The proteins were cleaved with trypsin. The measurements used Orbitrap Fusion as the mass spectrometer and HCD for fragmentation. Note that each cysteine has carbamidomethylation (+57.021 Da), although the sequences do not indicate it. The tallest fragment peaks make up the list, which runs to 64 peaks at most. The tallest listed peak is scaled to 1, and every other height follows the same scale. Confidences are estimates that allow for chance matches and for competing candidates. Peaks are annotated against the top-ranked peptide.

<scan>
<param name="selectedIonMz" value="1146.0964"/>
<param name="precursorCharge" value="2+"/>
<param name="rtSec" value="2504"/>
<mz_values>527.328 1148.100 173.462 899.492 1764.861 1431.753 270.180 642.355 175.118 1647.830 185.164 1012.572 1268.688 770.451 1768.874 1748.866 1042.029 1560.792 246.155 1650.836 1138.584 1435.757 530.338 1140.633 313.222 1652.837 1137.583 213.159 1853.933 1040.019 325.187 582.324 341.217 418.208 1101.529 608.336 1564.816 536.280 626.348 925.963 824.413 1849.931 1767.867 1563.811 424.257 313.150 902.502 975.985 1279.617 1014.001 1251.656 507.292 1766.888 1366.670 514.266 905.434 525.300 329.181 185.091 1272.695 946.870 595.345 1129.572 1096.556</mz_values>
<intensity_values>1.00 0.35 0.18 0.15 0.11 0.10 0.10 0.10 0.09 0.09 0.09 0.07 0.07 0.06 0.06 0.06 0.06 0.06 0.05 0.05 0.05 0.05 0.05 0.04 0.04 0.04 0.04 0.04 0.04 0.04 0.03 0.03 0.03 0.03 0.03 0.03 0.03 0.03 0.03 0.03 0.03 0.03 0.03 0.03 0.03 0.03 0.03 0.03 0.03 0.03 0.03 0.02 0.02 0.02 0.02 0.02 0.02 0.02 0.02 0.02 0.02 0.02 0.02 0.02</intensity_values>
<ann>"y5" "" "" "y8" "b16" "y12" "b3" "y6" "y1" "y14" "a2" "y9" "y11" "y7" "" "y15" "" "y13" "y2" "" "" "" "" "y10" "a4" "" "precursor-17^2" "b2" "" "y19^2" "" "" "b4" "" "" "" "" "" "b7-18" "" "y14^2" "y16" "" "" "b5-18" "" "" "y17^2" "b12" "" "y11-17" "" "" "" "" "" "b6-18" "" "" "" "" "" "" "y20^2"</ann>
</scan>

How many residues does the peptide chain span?
Residues: 21.

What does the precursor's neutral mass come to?
The calculation (m/z − 1.00728) × 2 returns 2290.178 Da.

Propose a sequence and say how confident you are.
VIGATTTSEYQQIEKDPALAR
Confidence: 99%
Alternatives: nothing close

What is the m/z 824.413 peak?
m/z 824.413 is assigned as y14^2, that is, the last 14 residues (SEYQQIEKDPALAR), charge 2+.

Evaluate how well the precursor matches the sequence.
A theoretical m/z of 1146.0975 puts the error at -1.0 ppm.

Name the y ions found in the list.
y1, y2, y5, y6, y7, y8, y9, y10, y11, y12, y13, y14, y15, y16, y17, y19 and y20.

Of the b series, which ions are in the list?
b2, b3, b4, b12 and b16.